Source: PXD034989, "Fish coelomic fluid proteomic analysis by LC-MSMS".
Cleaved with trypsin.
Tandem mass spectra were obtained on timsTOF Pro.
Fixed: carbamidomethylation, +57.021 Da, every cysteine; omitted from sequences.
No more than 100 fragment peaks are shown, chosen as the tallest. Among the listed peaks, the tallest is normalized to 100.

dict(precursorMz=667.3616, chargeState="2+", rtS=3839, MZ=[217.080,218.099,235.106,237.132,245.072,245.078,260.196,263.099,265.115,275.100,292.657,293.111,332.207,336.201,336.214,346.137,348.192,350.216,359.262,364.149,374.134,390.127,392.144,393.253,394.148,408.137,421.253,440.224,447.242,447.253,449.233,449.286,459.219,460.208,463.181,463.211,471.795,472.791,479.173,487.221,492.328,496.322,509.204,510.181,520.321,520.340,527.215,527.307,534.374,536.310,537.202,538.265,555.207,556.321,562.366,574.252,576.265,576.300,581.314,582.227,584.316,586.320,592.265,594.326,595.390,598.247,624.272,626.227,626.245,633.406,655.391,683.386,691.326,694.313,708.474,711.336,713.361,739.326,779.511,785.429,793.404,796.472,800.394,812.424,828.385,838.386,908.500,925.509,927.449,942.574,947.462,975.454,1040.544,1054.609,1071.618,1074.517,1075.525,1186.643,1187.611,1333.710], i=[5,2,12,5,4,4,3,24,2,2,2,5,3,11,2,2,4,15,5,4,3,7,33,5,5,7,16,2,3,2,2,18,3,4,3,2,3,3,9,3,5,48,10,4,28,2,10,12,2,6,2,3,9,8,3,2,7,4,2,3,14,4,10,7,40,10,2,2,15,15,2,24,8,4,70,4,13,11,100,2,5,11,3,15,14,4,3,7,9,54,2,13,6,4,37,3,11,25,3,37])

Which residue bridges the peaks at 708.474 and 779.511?
For a gap of 71.037, the match is alanine (A), with residue mass 71.037.

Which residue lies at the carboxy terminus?
Lysine, symbol K.

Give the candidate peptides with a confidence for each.
- FDEYALVHVIK - firm

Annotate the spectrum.
y7 (779.511) | y6 (708.474) | y8 (942.574) | y4 (496.322) | y5 (595.390) | y9 (1071.618) | p (1333.710) | b3 (392.144) | y10 (1186.643) | b2 (263.099) | int LVHV (449.286) | int ALVH (421.253) | int LVH (350.216) | b5 (626.245) | b8 (975.454) | y9-H2O^2 (527.307) | a2 (235.106) | int VHV (336.201) | b6 (739.326) | a5 (598.247) | a4 (527.215) | b4 (555.207) | int DEYA (479.173) | int DEY (408.137) | int DEY-H2O (390.127) | y9^2 (536.310) | int DE-CO (217.080) | int VH (237.132) | int EY (293.111) | y3 (359.262) | int DE (245.078) | a3 (364.149) | a6 (711.336) | int YAL (348.192) | y8^2 (471.795) | b10 (1187.611) | b3-H2O (374.134) | y2 (260.196) | b9 (1074.517) | int EY-CO (265.115) | a8 (947.462) | int EY-H2O (275.100)

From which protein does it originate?
Lipocalin/cytosolic fatty-acid binding domain-containing protein (c8g, A0A8C2CQK9, Cyprinus carpio), residues 167 to 177 (other genes whose proteins hold it: 1).

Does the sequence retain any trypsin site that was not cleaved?
Zero.

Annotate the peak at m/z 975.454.
The peak at m/z 975.454 is b8: the first 8 residues (FDEYALVH), charge 1+.